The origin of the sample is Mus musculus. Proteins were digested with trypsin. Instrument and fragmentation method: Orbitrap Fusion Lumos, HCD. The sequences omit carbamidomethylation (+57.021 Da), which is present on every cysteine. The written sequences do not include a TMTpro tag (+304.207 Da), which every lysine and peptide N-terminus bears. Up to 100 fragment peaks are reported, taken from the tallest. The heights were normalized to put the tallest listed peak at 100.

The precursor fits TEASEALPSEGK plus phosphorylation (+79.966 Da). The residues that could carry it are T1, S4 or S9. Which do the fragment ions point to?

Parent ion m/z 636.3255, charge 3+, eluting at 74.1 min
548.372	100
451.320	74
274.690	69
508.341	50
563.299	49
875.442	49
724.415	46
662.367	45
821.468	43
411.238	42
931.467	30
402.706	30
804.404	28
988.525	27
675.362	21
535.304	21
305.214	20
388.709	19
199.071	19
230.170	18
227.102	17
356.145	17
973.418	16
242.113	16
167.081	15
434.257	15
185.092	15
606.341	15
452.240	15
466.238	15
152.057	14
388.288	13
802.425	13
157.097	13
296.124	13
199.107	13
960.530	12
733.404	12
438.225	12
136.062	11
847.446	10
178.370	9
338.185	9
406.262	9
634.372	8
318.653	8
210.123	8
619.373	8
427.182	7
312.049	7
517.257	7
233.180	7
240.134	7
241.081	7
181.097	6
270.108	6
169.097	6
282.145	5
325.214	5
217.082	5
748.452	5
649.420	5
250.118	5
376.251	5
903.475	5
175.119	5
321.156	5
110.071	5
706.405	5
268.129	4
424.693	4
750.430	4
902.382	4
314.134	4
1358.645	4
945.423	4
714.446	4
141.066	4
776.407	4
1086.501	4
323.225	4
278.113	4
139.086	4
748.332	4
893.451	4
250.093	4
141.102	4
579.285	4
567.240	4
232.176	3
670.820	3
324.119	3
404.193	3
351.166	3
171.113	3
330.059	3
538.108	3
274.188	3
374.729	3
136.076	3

The modification is placed on S4, which gives TEAS[+79.9663]EALPSEGK. The evidence from b1 at 406.262, b2 at 535.304 and b3 at 606.341 fits S4 and not T1. Fits S4, not S9: y5^2 at 411.238, y4 at 724.415 and y5 at 821.468.

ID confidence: 0.99
What each peak is: PSE-H2O internal (296.124); cleaved tag (305.214); PSE internal (314.134); b1 (406.262); y5^2 (411.238); y1 (451.320); y2 (508.341); b2 (535.304); b3 (606.341); y3-H2O (619.373); b4-H3PO4 (675.362); y4-H2O (706.405); y4 (724.415); b5-H3PO4 (804.404); y5 (821.468); b6-H3PO4 (875.442); b5 (902.382); a6 (945.423); b6 (973.418); b7-H3PO4 (988.525); b7 (1086.501)